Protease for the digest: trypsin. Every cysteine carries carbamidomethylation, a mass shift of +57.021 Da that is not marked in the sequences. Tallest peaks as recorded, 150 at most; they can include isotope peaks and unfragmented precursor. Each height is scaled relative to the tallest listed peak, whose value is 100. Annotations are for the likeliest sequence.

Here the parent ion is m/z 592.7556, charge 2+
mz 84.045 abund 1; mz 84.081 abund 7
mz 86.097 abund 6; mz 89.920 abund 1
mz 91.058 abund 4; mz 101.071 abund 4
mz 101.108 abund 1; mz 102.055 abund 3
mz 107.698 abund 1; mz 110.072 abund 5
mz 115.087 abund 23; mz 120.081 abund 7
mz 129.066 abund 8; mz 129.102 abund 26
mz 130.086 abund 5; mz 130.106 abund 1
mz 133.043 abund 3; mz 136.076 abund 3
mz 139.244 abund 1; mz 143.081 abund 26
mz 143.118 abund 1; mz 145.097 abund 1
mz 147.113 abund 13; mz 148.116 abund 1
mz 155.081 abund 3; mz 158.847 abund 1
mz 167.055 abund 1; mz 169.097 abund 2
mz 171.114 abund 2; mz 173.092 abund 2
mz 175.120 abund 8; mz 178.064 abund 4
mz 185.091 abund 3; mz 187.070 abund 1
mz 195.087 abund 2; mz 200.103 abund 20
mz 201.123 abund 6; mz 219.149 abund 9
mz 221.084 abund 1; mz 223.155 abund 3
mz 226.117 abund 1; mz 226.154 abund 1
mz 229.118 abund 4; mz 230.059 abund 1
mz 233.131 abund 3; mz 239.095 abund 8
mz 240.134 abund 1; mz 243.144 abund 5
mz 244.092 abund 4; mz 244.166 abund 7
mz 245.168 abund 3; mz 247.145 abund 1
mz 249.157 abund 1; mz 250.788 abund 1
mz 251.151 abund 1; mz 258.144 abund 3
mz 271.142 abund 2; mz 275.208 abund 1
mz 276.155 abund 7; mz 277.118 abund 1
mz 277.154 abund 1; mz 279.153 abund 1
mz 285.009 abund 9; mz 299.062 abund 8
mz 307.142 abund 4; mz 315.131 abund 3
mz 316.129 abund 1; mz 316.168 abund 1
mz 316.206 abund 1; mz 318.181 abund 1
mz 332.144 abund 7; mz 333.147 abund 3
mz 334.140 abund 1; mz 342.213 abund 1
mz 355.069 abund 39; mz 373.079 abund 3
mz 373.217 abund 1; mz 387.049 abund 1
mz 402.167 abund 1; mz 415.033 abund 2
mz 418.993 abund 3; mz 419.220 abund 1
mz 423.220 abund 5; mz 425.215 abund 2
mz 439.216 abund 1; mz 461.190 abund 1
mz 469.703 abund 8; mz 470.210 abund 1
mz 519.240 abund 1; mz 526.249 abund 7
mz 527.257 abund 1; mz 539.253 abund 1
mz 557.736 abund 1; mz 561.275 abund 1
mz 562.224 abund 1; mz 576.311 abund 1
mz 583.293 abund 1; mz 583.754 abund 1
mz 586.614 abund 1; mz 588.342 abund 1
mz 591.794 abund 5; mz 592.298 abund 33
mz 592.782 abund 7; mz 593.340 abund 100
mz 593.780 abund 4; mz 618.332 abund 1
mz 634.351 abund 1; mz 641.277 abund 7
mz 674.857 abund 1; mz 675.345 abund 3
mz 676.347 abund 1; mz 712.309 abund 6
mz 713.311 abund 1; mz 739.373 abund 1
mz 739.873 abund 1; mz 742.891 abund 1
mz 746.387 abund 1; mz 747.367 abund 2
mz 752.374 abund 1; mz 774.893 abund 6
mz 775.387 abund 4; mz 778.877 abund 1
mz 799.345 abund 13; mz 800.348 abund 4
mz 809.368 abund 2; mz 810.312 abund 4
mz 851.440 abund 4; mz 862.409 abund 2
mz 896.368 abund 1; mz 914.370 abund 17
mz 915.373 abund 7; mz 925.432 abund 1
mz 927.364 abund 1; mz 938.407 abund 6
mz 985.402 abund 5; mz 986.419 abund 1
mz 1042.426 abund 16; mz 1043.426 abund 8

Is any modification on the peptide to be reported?
No, nothing to report.

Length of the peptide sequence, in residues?
Number of residues: 12.

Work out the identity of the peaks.
- y1 +K, 147.113
- y2 +E, 276.155
- y3 +Y, 439.216
- y4 +S, 526.249
- y5 +D, 641.277
- y6 +A, 712.309
- y7 +S, 799.345
- y8 +D, 914.370
- y9 +A, 985.402
- y10 +G, 1042.426
- b2 +AA, 143.081
- b3 +G, 200.103
- b4 +A, 271.142
- y1-H2O, 129.102
- y1-NH3, 130.086
- y2-H2O, 258.144
- y8-H2O, 896.368
- a2, 115.087
- a4, 243.144
- precursor-H2O++, 583.754
- internal-GAD, 244.092
- internal-AGAD, 315.131
- Imm-E-H2O, 84.045
- Imm-K-NH3, 84.081
- Imm-K, 101.108
- Imm-E, 102.055
- Imm-Y, 136.076
- y1-H2O isotope, 130.106
- y1 isotope, 148.116
- y4 isotope, 527.257
- y6 isotope, 713.311
- y7 isotope, 800.348
- y8 isotope, 915.373
- y10 isotope, 1043.426

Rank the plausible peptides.
AAGADSADSYEK
Probability correct: 0.99

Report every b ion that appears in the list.
b2, b3 and b4.

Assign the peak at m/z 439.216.
m/z 439.216 is y3: the last 3 residues (YEK), charge 1+.